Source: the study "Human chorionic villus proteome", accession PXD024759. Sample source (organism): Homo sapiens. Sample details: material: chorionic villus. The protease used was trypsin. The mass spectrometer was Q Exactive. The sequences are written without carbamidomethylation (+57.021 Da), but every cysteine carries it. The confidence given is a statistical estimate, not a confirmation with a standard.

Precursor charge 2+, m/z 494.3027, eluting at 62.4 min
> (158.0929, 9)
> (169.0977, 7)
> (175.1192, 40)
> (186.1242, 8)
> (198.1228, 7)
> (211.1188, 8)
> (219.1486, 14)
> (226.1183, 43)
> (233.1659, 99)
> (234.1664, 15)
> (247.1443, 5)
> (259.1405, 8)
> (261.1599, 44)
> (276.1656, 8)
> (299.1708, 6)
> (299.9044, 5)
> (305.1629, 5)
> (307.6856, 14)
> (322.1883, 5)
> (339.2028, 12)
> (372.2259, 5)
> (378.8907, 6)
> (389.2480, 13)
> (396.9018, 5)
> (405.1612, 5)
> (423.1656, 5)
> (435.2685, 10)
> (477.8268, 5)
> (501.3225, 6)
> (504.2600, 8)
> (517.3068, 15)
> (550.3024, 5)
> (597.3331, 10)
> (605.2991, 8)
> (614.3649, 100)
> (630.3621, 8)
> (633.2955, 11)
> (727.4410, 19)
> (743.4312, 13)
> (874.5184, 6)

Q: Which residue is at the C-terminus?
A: The residue is arginine (R).

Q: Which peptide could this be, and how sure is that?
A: LFIPQITR [0.99]

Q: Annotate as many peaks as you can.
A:
y1	175.1192
y2	276.1656
y3	389.2480
y4	517.3068
y5	614.3649
y5++	307.6856
y6	727.4410
y7	874.5184
b2	261.1599
y1-NH3	158.0929
y2-NH3	259.1405
y3-NH3	372.2259
y5-NH3	597.3331
y5-NH3++	299.1708
a2	233.1659
internal PQ-CO	198.1228
internal PQ	226.1183
internal IPQ	339.2028
a2 isotope	234.1664
Likely also present: ARFEELNADLFR [z=3] - y2 322.1883, y3 435.2685, b4 504.2600, y4 550.3024, b5 633.2955